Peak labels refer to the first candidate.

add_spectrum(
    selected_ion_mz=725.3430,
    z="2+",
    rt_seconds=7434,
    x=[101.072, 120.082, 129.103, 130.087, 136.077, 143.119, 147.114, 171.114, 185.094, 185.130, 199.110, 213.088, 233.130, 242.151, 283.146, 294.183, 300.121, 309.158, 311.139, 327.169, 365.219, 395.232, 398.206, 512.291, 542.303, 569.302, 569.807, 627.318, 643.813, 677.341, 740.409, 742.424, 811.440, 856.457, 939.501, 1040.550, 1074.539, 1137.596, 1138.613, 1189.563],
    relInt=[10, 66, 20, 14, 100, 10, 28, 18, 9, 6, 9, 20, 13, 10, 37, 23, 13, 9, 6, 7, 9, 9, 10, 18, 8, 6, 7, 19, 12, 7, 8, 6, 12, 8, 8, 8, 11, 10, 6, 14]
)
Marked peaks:
Imm-F	120.08
y1-H2O	129.10
y1-NH3	130.09
Imm-Y	136.08
y1	147.11
PD-CO internal	185.09
PD internal	213.09
a2	233.13
y2	294.18
PDS internal	300.12
y3	395.23
y4	542.30
y11++	643.81
y6	742.42
y7	856.46
y9	1074.54
y10	1189.56
Call: YPDSMNSLFTFK
Match probability: 0.99
Formula: C67H96N14O20S | Monoisotopic mass: 1448.6646 Da | Intensity explained: 60% | Cleavages seen: 9 of 11 | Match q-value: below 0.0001 | From protein: Ubiquinone biosynthesis protein (CAALFM_CR09590WA, A0A1D8PU08) | Taxon: Candida albicans

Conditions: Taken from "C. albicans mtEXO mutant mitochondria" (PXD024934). This sample is of Candida albicans origin. Experimental condition: material: isolated mitochondria; extract: FASP trypsin digest. Proteins were cut into peptides with trypsin. Spectra were acquired by HCD fragmentation; the instrument was LTQ Orbitrap Elite.